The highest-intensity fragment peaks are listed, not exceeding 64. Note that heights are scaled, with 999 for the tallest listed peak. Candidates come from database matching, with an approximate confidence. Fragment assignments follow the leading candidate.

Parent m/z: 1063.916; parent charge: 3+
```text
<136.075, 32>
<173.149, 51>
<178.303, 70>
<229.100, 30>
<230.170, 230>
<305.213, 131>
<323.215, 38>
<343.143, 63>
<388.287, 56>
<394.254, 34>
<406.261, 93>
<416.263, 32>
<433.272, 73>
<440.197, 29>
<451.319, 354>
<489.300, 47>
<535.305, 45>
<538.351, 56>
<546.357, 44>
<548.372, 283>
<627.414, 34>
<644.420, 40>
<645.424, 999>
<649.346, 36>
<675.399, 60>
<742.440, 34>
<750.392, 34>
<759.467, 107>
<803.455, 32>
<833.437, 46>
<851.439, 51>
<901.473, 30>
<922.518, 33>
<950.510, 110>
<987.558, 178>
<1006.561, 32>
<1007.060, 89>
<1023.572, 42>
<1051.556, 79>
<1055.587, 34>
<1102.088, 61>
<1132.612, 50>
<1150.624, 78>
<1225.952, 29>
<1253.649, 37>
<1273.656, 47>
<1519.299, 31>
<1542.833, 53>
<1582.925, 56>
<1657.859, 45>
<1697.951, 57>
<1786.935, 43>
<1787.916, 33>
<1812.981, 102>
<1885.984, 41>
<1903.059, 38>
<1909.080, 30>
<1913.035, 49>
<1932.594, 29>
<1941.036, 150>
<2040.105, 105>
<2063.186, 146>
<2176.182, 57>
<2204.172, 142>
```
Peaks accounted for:
mz,ion
645.424,y(3)
451.319,y(1)
548.372,y(2)
987.558,y(6)
1941.036,b(13)
305.213,cleaved tag
950.510,b(7)
759.467,y(4)
2040.105,b(14)
1812.981,b(12)
406.261,b(1)
1051.556,b(8)
1150.624,b(9)
343.143,internal PMN
1102.088,b(15)(2+)
1697.951,b(11)
1582.925,b(10)
851.439,b(6)
1132.612,b(9)-18
1913.035,a(13)
833.437,b(6)-18
535.305,b(2)
323.215,y(3)(2+)
649.346,b(4)
742.440,y(4)-17
750.392,b(5)
627.414,y(3)-18
922.518,a(7)
136.075,immonium Y
229.100,internal PM
440.197,internal PMNP
Top hit: [TMTpro]-TEGGTTVTVK[TMTpro]DDQVYPMNPPK[TMTpro]
Probability correct: 99%
Competing matches: none found
Modifications: a TMTpro tag on the N-terminus, a TMTpro tag on K10 and a TMTpro tag on K21
Chemical formula: C122[13C]21H232N28[15N]6O44S
Calculated monoisotopic mass: 3188.7209 Da
Matched intensity: 66%
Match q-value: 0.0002
Protein match: Myosin-1 (Myh1, Q5SX40)
Location: 64-84
Species: Mus musculus
Measured neutral mass: 3188.726 Da
Residues the ladder does not order: P16-M17

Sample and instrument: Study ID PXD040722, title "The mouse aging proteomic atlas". The biological source of the sample is Mus musculus. The sample: strain: C57BL/6J; genotype: wild type; mixed in run: ages 6, 15, 24 and 30 months. Proteolytic enzyme: trypsin. MS/MS acquired on Orbitrap Fusion Lumos.